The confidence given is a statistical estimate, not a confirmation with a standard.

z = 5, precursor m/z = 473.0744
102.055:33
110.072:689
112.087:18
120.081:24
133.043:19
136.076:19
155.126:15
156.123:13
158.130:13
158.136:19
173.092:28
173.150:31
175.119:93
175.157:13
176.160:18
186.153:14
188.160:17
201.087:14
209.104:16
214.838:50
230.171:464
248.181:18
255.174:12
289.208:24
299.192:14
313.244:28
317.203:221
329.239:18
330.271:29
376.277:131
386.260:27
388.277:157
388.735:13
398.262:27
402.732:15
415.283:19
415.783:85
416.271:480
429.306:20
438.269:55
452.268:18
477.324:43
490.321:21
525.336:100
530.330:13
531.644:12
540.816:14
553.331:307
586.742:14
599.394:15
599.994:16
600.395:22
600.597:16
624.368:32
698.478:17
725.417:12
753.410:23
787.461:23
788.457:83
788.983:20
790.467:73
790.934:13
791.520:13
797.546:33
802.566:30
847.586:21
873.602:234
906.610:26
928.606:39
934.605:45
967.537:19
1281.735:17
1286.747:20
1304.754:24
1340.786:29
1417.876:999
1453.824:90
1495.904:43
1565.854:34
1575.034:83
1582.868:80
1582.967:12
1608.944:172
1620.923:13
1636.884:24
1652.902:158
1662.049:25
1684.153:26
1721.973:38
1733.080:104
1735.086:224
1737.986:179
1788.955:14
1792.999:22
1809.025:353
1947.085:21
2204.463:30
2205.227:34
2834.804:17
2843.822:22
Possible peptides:
1. (tmt)-SVHAENGK(tmt)IC(cam)K(tmt)QFR: 0.99
Mods: a TMT 6/10/11-plex tag on the N-terminus, a TMT 6/10/11-plex tag on K8, carbamidomethylation on C10 and a TMT 6/10/11-plex tag on K11
Molecular formula: C95[13C]12H176N27[15N]3O27S
Monoisotopic mass: 2360.3356 Da
Explained intensity: 48%
Assigned peaks:
imm. E: 102.055
imm. H: 110.072
imm. R-NH3: 112.087
imm. F: 120.081
imm. C(cam): 133.043
internal AE-CO: 173.092
y(1): 175.119
internal AE: 201.087
internal HA: 209.104
tag ion: 230.171
a(1): 289.208
b(1): 317.203
a(2): 388.277
b(2)-H2O: 398.262
b(2): 416.271
a(3): 525.336
y(6)²⁺: 540.816
b(3): 553.331
b(4): 624.368
a(5): 725.417
b(5): 753.410
y(5): 967.537
b(8): 1281.735
y(9): 1608.944
y(10): 1737.986
y(11): 1809.025

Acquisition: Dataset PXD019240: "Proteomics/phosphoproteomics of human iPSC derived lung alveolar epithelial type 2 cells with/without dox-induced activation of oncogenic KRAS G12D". Species sampled: Homo sapiens. Digestion was done with trypsin. Instrument: Q Exactive HF-X. Fragment peaks have been charge-reduced to 1+ wherever their charge could be determined.